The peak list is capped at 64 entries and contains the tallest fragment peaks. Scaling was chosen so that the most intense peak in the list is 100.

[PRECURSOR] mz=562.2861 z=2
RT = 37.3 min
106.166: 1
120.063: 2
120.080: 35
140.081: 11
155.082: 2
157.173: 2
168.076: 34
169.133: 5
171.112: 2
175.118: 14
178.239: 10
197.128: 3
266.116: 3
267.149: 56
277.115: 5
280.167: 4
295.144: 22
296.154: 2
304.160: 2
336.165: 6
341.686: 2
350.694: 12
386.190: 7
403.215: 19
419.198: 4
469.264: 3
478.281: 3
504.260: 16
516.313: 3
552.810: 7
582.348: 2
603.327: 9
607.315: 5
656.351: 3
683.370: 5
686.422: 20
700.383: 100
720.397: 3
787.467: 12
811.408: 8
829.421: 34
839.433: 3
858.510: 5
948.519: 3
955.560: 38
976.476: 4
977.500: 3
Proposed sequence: FFEPVTPMR
Probability correct: 0.99
Other possibilities: -
Theoretical neutral mass: 1122.5532 Da
Intensity explained: 62%
Backbone bonds with an ion: 6 of 8
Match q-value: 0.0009
From protein: Uncharacterized protein (I4F81_011248, A0ACC3CF90)
Residues: 240-248
Precursor neutral mass: 1122.558 Da
Ion assignments:
700.383	y6
267.149	a2
120.080	immonium F
829.421	y7
295.144	b2
403.215	y3
504.260	y4
175.118	y1
350.694	y6(2+)
603.327	y5
811.408	y7-18
386.190	y3-17
169.133	internal PV-28
197.128	internal PV
341.686	y6-18(2+)

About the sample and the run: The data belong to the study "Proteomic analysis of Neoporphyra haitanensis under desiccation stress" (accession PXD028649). Sample source (organism): Pyropia haitanensis. Recorded for this sample: material: thalli; treatment: hydrated (control). The digesting enzyme was trypsin. Mass spectrometer: Orbitrap Fusion Lumos. Fragmentation method: HCD.